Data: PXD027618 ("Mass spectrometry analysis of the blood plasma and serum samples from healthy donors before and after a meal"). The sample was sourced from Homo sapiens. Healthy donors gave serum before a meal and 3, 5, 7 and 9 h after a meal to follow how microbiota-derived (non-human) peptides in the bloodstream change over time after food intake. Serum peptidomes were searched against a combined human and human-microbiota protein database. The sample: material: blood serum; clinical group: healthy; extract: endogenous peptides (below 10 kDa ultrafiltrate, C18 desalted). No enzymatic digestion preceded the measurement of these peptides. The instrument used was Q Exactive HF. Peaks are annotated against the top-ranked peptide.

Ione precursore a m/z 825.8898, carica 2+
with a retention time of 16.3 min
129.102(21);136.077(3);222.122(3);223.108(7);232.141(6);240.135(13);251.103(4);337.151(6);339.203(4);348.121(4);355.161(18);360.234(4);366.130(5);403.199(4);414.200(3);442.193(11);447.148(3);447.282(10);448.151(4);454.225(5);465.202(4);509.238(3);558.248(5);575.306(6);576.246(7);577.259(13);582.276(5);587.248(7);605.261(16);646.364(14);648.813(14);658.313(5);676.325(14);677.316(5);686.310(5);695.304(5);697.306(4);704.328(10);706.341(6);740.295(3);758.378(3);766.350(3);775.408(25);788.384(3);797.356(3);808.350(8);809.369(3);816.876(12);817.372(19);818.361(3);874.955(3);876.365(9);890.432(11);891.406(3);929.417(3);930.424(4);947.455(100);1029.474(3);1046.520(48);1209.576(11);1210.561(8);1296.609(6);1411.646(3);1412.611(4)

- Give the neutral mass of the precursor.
  Take the m/z, subtract 1.00728, multiply what remains by 2, and you get 1649.765 Da.

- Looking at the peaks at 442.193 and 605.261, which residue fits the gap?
  Taking the difference yields 163.068, in agreement with tyrosine (Y), residue mass 163.063.

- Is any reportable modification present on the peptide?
  Yes, this peptide has cyclisation to pyroglutamate on the N-terminus.

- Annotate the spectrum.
  232.141 y2; 360.234 y3; 646.364 y6; 775.408 y7; 890.432 y8; 947.455 y9; 1046.520 y10; 1209.576 y11; 1296.609 y12; 648.813 y12(2+); 1411.646 y13; 240.135 b2; 355.161 b3; 442.193 b4; 605.261 b5; 704.328 b6; 876.365 b8; 788.384 b14(2+); 758.378 y7-17; 930.424 y9-17; 222.122 b2-18; 223.108 b2-17; 337.151 b3-18; 587.248 b5-18; 686.310 b6-18; 414.200 a4; 577.259 a5; 676.325 a6; 816.876 precursor-18(2+); 817.372 precursor-17(2+); 251.103 int. SY; 348.121 int. DSY-18; 366.130 int. DSY; 465.202 int. DSYV; 136.077 Y immonium; 1210.561 y11 13C

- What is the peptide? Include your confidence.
  [Gln->pyro-Glu]-QKDSYVGDEAQSKRG
Confidence in the match: confident
Other candidates: none close

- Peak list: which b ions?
  b2, b3, b4, b5, b6, b8 and b14.

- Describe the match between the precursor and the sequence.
  Since the calculated m/z is 825.8895, the error works out to +0.3 ppm.

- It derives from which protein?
  Actin, cytoplasmic 2 (ACTG1, P63261), residues 49 to 63 (other genes whose proteins hold it: 5).